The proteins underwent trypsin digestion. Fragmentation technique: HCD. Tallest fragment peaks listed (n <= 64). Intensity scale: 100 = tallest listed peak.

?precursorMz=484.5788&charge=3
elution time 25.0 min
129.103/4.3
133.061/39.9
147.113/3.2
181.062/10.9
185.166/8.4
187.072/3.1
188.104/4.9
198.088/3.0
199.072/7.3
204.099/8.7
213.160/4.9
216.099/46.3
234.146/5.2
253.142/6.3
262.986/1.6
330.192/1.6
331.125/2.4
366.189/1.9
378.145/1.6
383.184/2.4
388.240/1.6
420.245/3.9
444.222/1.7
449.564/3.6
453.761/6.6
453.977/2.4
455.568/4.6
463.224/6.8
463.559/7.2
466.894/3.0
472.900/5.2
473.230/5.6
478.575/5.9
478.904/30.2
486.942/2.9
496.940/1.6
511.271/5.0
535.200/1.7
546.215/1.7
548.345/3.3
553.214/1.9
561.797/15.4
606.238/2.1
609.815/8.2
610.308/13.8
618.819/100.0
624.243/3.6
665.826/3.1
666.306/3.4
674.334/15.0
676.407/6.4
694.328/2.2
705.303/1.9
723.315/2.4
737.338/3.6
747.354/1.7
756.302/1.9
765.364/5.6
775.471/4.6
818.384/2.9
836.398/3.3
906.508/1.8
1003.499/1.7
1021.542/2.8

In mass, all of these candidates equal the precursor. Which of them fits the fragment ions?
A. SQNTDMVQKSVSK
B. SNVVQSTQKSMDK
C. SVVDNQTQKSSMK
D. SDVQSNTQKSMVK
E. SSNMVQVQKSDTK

Select A (SQNTDMVQKSVSK). The counts of b and y ions that match are 15 for A, 1 for B, 1 for C, 1 for D and 1 for E.

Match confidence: almost certain
Peak assignments:
ion	m/z
y1-H2O	129.103
y1	147.113
a2	188.104
b2-H2O	198.088
b2-NH3	199.072
b2	216.099
y2	234.146
y6-NH3++	330.192
internal-NTD	331.125
y7++	388.240
y4	420.245
y8++	453.761
y12+++	455.568
precursor-H2O+++	478.575
precursor-NH3+++	478.904
y9++	511.271
b5	546.215
y5	548.345
y10++	561.797
y11-H2O++	609.815
y11-NH3++	610.308
y11++	618.819
y12-NH3++	674.334
y6	676.407
y7	775.471
y8	906.508
y9	1021.542